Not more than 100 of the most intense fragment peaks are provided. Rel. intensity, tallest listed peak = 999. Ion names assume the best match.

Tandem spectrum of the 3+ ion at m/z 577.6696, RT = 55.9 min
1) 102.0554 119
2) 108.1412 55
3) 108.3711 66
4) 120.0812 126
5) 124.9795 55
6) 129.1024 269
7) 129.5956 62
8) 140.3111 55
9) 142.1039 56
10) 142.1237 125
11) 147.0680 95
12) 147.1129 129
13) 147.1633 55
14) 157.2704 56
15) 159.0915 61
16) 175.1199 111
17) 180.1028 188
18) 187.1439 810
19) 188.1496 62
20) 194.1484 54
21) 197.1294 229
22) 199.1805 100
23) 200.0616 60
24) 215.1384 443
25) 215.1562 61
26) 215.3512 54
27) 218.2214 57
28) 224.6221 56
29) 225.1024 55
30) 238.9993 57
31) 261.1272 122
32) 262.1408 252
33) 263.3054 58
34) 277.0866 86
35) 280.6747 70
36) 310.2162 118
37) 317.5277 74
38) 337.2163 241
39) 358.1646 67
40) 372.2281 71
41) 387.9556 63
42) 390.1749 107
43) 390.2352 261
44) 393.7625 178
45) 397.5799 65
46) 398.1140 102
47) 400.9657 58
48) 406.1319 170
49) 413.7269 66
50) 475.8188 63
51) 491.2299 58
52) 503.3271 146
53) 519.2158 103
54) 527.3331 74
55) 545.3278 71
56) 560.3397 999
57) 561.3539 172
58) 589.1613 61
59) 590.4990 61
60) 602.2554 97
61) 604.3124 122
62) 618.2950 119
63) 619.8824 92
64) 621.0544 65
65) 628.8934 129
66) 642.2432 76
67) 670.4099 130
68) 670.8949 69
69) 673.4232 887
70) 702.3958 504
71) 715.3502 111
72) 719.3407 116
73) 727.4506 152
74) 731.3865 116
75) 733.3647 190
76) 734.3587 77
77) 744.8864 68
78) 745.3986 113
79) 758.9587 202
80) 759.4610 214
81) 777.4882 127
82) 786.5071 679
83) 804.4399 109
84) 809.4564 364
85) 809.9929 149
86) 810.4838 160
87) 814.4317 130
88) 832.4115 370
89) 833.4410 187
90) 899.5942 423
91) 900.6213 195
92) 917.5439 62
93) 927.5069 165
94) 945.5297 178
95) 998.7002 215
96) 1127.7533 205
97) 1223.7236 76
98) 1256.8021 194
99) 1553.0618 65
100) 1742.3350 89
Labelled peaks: 147.1129 y1 +K, 262.1408 y2 +D, 390.2352 y3 +K, 503.3271 y4 +L, 560.3397 y5 +G, 280.6747 y5++, 673.4232 y6 +L, 337.2163 y6++, 786.5071 y7 +L, 393.7625 y7++, 899.5942 y8 +L, 702.3958 y12++, 809.4564 y14++ +TL, 215.1384 b2 +LT, 832.4115 b7, 129.1024 y1-H2O, 372.2281 y3-H2O, 619.8824 y11-H2O++, 197.1294 b2-H2O, 310.2162 b3-H2O, 187.1439 a2, 261.1272 internal LM(ox), 277.0866 internal M(ox)E, 519.2158 internal LM(ox)EE, 102.0554 immonium E, 188.1496 a2 13C
Candidates:
1. LTLM(ox)EEVLLLGLKDK	secure
Modifications: oxidation on M4 | Calculated mass: 1729.9900 Da | Error: -1.7 ppm | Matched intensity: 51% | Bonds covered: 11 of 14 | Protein: Golgi phosphoprotein 3-like (GOLPH3L, Q9H4A5) | Organism: Homo sapiens | Precursor neutral mass: 1729.987 Da

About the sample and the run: The origin of the sample is Homo sapiens. Enzyme used for proteolysis: trypsin. Fragmentation technique: HCD.